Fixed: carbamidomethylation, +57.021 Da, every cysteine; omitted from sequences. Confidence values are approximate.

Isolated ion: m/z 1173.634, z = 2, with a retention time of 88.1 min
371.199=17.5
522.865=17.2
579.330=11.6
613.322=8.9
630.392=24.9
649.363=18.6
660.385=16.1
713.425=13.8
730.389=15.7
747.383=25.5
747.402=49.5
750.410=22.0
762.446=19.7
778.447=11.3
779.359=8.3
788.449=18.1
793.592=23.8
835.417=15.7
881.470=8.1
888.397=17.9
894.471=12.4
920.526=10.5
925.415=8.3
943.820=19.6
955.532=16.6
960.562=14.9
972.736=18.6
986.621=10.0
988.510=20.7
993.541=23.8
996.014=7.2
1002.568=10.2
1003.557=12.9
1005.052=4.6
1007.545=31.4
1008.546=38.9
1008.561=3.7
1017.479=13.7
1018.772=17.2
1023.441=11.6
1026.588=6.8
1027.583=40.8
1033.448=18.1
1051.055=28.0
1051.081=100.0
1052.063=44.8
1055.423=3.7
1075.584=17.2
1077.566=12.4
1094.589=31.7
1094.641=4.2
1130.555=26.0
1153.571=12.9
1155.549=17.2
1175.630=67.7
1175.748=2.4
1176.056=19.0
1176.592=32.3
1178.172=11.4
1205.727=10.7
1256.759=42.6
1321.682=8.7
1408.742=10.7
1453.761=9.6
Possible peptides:
- TGSPPPPLFLPTDPPMAWLLAK: 0.90
PTMs: none
Chemical formula: C113H172N24O28S
Calculated mass: 2345.2494 Da
Share of listed intensity explained: 28%
Backbone bonds with an ion: 8 of 21
Annotated peaks: 613.322 [y11-NH3++], 630.392 [y5], 747.402 [b8], 894.471 [b9], 993.541 [y18-H2O++], 1002.568 [y18++], 1007.545 [b10], 1008.546 [b10 13C], 1026.588 [y9], 1051.081 [y19++], 1094.589 [y20++], 1321.682 [y12-H2O]

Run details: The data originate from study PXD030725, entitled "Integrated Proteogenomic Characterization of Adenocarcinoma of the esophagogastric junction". Sampled organism(s): Homo sapiens. Experimental condition: material: esophagogastric junction tissue. Proteins were subjected to digestion with trypsin. The data come from autoflex.